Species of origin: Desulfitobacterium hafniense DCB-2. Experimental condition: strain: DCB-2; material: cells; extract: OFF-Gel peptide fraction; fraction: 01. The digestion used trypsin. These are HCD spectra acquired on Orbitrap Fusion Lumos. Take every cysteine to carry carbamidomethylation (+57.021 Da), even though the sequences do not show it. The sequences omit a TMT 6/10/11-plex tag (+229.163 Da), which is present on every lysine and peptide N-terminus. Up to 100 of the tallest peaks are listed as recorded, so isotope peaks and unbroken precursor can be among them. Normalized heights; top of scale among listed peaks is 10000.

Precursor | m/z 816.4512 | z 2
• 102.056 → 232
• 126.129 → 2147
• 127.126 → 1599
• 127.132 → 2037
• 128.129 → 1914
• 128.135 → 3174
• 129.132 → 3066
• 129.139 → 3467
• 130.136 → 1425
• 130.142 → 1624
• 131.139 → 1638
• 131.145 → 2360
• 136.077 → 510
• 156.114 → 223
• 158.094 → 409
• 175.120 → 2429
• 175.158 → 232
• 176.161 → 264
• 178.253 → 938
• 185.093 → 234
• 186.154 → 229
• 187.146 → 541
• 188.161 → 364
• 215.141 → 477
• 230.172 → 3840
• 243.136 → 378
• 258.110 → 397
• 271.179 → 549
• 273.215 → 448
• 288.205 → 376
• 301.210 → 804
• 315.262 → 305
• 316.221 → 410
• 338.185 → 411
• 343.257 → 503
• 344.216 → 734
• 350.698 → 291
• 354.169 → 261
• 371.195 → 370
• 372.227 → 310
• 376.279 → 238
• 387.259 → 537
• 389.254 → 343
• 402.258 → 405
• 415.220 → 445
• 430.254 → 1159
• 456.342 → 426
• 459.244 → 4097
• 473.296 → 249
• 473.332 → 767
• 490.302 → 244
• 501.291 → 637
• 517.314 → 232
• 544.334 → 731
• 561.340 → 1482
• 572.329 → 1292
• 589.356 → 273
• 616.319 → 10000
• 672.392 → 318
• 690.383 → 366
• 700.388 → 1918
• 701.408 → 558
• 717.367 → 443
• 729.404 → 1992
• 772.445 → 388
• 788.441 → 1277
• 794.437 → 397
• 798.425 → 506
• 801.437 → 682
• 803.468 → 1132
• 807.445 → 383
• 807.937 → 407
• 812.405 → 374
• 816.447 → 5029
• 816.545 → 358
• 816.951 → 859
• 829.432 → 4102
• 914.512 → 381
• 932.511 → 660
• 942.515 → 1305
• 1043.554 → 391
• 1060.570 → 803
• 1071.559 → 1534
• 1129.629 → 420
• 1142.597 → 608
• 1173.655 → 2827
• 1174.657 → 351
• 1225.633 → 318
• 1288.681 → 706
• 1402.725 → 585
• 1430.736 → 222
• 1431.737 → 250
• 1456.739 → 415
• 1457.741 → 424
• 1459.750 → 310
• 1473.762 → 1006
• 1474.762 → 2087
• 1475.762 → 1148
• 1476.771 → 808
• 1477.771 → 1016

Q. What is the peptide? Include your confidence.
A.
- NDLQEIEATTIR, 0.99

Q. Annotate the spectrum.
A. 102.056 = imm E, 126.129 = reporter ion, 127.126 = reporter ion, 127.132 = reporter ion, 128.129 = reporter ion, 128.135 = reporter ion, 129.132 = reporter ion, 129.139 = reporter ion, 130.136 = reporter ion, 130.142 = reporter ion, 131.139 = reporter ion, 131.145 = reporter ion, 158.094 = y1-NH3, 175.120 = y1, 187.146 = internal TI-CO, 215.141 = internal TI, 230.172 = whole tag, 243.136 = internal EI, 258.110 = internal QE, 271.179 = y2-NH3, 288.205 = y2, 316.221 = a1, 344.216 = b1, 371.195 = internal LQE, 372.227 = y3-NH3, 389.254 = y3, 415.220 = internal IEAT, 459.244 = b2, 490.302 = y4, 544.334 = a3, 561.340 = y5, 572.329 = b3, 672.392 = a4, 690.383 = y6, 700.388 = b4, 801.437 = a5, 803.468 = y7, 807.445 = precursor-H2O++, 807.937 = precursor-NH3++, 812.405 = b5-NH3, 816.447 = precursor++, 816.951 = precursor++ M+1, 829.432 = b5, 932.511 = y8, 942.515 = b6, 1060.570 = y9, 1071.559 = b7, 1142.597 = b8, 1173.655 = y10, 1174.657 = y10 M+1, 1225.633 = b9-H2O, 1288.681 = y11

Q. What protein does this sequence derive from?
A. FlgN family protein (Dhaf_4196, B8FTW1), residues 35 to 46.

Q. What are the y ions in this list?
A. y1, y2, y3, y4, y5, y6, y7, y8, y9, y10 and y11.

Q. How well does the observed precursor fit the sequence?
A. The calculated m/z comes out at 816.4437, for an error of +9.2 ppm.

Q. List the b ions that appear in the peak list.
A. b1, b2, b3, b4, b5, b6, b7 and b8.